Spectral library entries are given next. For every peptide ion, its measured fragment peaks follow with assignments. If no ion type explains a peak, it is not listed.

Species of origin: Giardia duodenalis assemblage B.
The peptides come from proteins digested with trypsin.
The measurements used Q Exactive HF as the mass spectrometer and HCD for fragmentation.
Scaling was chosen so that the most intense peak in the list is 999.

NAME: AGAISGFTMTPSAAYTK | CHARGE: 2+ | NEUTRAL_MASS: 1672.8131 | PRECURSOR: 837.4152
m/z	relative abundance	ion
120.081	287	imm. F
129.066	131	b2
129.103	534	y1-H2O
130.086	114	y1-NH3
136.076	434	imm. Y
147.112	267	y1
173.128	89	int IS-CO
200.103	771	b3
201.123	235	int IS
242.150	130	int GAI
248.161	121	y2
285.192	433	a4
292.129	95	int SGF
313.189	86	b4
411.223	231	y3
482.262	113	y4
490.227	107	int PSAAY
737.384	999	y7
969.471	335	y9
1070.520	626	y10
1274.615	430	y12
1343.623	173	y13-H2O
1361.633	737	y13
Match confidence: very strong, 99%

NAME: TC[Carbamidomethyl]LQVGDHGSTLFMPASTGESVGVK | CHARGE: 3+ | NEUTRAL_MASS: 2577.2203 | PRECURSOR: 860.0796
m/z	relative abundance	ion
256.131	34	int PAS
262.085	128	b2
303.203	48	y3
375.168	44	b3
402.273	34	y4
489.303	75	y5
503.228	42	b4
507.268	68	y11-H2O++
516.272	331	y11++
543.238	41	int PASTGE
569.750	84	b11-H2O++
578.755	56	b11++
581.788	51	y12++
602.300	30	b5
626.290	66	b12-H2O++
635.298	68	b12++
675.367	99	y7
699.828	37	b13-H2O++
708.831	31	b13++
776.415	99	y8
863.445	251	y9
911.409	34	b8
934.481	162	y10
1013.525	54	y11-H2O
1031.536	999	y11
1055.463	37	b10
1156.504	71	b11
1162.579	125	y12
1251.580	58	b12-H2O
1269.587	136	b12
1309.647	79	y13
1388.652	30	a13
1416.656	195	b13
1547.696	160	b14
Match confidence: very strong, 99%

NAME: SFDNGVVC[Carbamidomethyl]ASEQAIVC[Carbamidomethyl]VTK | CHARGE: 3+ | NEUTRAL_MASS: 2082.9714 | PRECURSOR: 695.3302
m/z	relative abundance	ion
147.113	272	y1
157.097	155	int GV
185.128	116	int AI
189.086	92	int SE-CO
199.071	159	int SE-H2O
201.123	121	int VT
204.080	175	int C[Carbamidomethyl]A-CO
207.113	833	a2
217.082	235	int SE
232.074	204	int C[Carbamidomethyl]A
235.107	280	b2
248.160	384	y2
260.106	392	int VC[Carbamidomethyl]
271.140	133	int NGV
287.098	154	int DNG
301.095	115	int C[Carbamidomethyl]AS-H2O
319.107	119	int C[Carbamidomethyl]AS
331.143	104	int VC[Carbamidomethyl]A
347.228	182	y3
350.132	144	b3
373.191	162	int IVC[Carbamidomethyl]
386.167	152	int DNGV
416.176	130	int ASEQ
450.752	178	y8-H2O++
503.182	107	b5-H2O
504.172	201	b5-NH3
507.259	774	y4
521.199	143	b5
602.253	136	b6-H2O
603.240	359	b6-NH3
606.328	999	y5
620.267	127	b6
701.327	135	b7-H2O
719.418	764	y6
790.450	764	y7
901.484	233	y8-NH3
918.504	364	y8
1117.566	101	y10-NH3
1134.571	205	y10
1205.611	181	y11
Match confidence: very strong, 99%

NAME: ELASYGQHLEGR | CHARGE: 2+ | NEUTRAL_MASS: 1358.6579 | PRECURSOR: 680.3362
m/z	relative abundance	ion
101.071	45	imm. Q
102.055	95	a1
110.072	72	imm. H
112.087	39	imm. R-NH3
131.081	97	int AS-CO
136.076	224	imm. Y
141.066	64	int AS-H2O
159.077	84	int AS
175.119	115	y1
185.128	35	int LA
215.139	999	a2
223.108	124	int SY-CO
225.123	175	b2-H2O
232.141	540	y2
243.134	536	b2
251.104	44	int SY
296.161	142	b3-H2O
314.171	124	b3
361.182	316	y3
383.193	176	b4-H2O
398.706	180	y7++
401.206	52	b4
474.267	302	y4
480.237	355	y8++
514.745	54	y9-H2O++
523.755	462	y9++
546.262	46	b5-H2O
550.269	93	y10-H2O++
559.274	526	y10++
611.326	485	y5
615.816	100	y11++
671.329	438	precursor-H2O++
739.381	166	y6
779.379	44	y7-NH3
796.406	971	y7
868.393	55	b8-H2O
886.400	65	b8
959.471	488	y8
1028.499	44	y9-H2O
1046.502	637	y9
1110.530	68	b10-H2O
1117.537	578	y10
1128.524	53	b10
Match confidence: very strong, 99%